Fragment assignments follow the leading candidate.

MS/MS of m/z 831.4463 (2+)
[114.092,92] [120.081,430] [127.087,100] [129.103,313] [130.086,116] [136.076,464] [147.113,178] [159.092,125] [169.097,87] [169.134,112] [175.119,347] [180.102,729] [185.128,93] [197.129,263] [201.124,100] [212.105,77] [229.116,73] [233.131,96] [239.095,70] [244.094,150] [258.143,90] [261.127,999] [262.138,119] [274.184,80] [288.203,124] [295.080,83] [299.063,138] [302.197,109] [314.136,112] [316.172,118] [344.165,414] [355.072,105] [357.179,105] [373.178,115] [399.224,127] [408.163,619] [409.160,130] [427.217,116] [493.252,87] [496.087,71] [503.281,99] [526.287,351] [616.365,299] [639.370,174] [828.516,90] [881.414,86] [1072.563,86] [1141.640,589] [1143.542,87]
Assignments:
y1 +K 147.113
y2 +D 262.138
y4 +LQ 503.281
y5 +L 616.365
y7 +LV 828.516
y10 +PTD 1141.640
b2 +LM(ox) 261.127
b3 +M(ox) 408.163
y1-H2O 129.103
y1-NH3 130.086
y3-NH3 373.178
b2-CH4SO 197.129
b3-CH4SO 344.165
a2 233.131
int. PTD 314.136
int. LQD 357.179
int. LPTD 427.217
int. PTDLV 526.287
int. PTDLVL 639.370
Candidate: LM(ox)M(ox)LPTDLVLLQDK
Confidence: 99%
Alternatives: none close
Modifications: oxidation on M2 and oxidation on M3
Formula: C73H128N16O23S2
Theoretical neutral mass: 1660.8780 Da
Precursor mass error: +0.0 ppm
Intensity explained: 53%
Cleavages seen: 8 of 13
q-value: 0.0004
Protein match: Plant heme peroxidase family profile domain-containing protein (PHATR_13244, B5Y3E9)
Species: Phaeodactylum tricornutum

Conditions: The analysed material came from Phaeodactylum tricornutum. Sample conditions: strain: Pt1 CCMP2561; material: cells; time: 7 days. The digest was prepared with trypsin. The measurements used Q Exactive HF as the mass spectrometer and HCD for fragmentation.